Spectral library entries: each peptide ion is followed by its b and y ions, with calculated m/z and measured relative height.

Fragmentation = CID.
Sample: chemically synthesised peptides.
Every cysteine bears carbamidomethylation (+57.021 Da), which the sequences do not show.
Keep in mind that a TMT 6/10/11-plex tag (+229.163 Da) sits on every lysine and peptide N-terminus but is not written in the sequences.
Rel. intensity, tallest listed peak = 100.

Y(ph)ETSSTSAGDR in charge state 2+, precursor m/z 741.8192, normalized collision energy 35
303.646 | 1 <y6++> / 347.167 | 2 <y3>
390.678 | 2 <y8++> / 418.204 | 5 <y4>
473.200 | 5 <b1> / 505.237 | 7 <y5>
505.723 | 3 <y10++> / 602.242 | 9 <b2>
606.284 | 8 <y6> / 693.316 | 100 <y7>
703.290 | 14 <b3> / 780.348 | 5 <y8>
790.322 | 4 <b4> / 877.354 | 2 <b5>
881.396 | 10 <y9> / 978.402 | 3 <b6>
1010.439 | 5 <y10> / 1136.471 | 4 <b8>
1193.492 | 2 <b9> / 1308.519 | 23 <b10>

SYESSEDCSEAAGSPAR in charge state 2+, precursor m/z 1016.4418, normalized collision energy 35
317.202 | 11 <b1> / 343.209 | 3 <y3>
480.266 | 12 <b2> / 487.262 | 6 <y5>
558.299 | 12 <y6> / 560.738 | 2 <y11++>
609.308 | 40 <b3> / 629.337 | 26 <y7>
696.340 | 31 <b4> / 758.379 | 2 <y8>
776.813 | 5 <y15++> / 783.372 | 14 <b5>
845.411 | 11 <y9> / 858.344 | 7 <y16++>
912.415 | 18 <b6> / 1005.442 | 100 <y10>
1027.442 | 98 <b7> / 1120.469 | 35 <y11>
1187.472 | 10 <b8> / 1249.511 | 23 <y12>
1274.504 | 9 <b9> / 1336.543 | 9 <y13>
1403.547 | 14 <b10> / 1423.575 | 54 <y14>
1474.584 | 22 <b11> / 1545.621 | 6 <b12>
1552.618 | 25 <y15> / 1602.643 | 13 <b13>
1689.675 | 17 <b14> / 1715.681 | 7 <y16>

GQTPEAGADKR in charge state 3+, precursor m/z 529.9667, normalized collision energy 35
175.119 | 5 <y1> / 266.692 | 100 <y2++>
287.192 | 3 <b1> / 324.206 | 2 <y3++>
359.724 | 2 <y4++> / 388.235 | 15 <y5++>
415.250 | 12 <b2> / 423.753 | 62 <y6++>
488.275 | 3 <y7++> / 516.298 | 18 <b3>
532.377 | 3 <y2> / 536.801 | 2 <y8++>
587.325 | 4 <y9++> / 651.354 | 1 <y10++>
707.391 | 17 <b10++> / 718.441 | 3 <y4>
742.393 | 33 <b5> / 775.462 | 2 <y5>
813.430 | 3 <b6> / 870.452 | 2 <b7>
941.489 | 1 <b8> / 1056.516 | 29 <b9>
1072.595 | 1 <y8>